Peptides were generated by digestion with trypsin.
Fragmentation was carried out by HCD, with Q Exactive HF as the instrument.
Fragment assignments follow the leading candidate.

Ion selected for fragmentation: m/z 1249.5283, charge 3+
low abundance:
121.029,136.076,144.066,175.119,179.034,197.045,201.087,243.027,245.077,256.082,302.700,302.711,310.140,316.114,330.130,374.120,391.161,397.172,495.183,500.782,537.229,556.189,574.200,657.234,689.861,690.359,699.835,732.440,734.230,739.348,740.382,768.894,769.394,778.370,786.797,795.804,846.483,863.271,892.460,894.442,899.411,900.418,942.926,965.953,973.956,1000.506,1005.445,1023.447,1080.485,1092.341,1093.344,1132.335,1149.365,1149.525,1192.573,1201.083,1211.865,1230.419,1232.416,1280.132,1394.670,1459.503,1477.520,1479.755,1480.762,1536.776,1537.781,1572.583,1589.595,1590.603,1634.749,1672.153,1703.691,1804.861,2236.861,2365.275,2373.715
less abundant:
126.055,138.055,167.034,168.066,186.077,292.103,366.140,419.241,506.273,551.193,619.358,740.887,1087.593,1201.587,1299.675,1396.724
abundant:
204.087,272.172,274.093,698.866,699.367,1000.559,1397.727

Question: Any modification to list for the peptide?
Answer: Yes, as follows: carbamidomethylation on C6, carbamidomethylation on C17 and phosphorylation on T21.

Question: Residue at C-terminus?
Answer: R (arginine).

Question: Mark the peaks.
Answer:
136.08 imm Y
175.12 y1
201.09 b2
245.08 internal ED
272.17 y2
310.14 internal PPD
316.11 b3
374.12 internal EDE
397.17 internal PPDS
419.24 y3
500.78 y9^2
506.27 y4
556.19 b5-H2O
574.20 b5
619.36 y5
689.86 y13-H2O^2
698.87 y13^2
699.37 y13^2+i
732.44 y6
734.23 b6
740.38 y14-H3PO4^2
768.89 y15-H3PO4^2
769.39 y15-H3PO4^2+i
846.48 y7
863.27 b7
899.41 y16^2
942.93 y17^2
973.96 y18-H3PO4^2
1000.56 y9
1087.59 y10
1092.34 b9
1093.34 b9+i
1132.34 b10-NH3
1149.37 b10
1201.08 y23-H3PO4^2
1230.42 b11-H2O
1299.68 y12
1396.72 y13
1397.73 y13+i
1459.50 b14-NH3
1479.76 y14-H3PO4
1480.76 y14-H3PO4+i
1536.78 y15-H3PO4
1537.78 y15-H3PO4+i
1572.58 b15-NH3
1589.60 b15
1634.75 y15

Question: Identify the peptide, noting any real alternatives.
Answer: AEDEEC(cam)ENDGVGGNLLC(cam)SYGT(ph)PPDSPGNLLSFPR
Confidence in the match: 99%
Runners-up: n/a

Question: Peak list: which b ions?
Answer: b2, b3, b5, b6, b7, b9, b10 and b15.

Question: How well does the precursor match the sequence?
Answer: Referenced to the computed m/z of 1249.5256, the error is +2.2 ppm.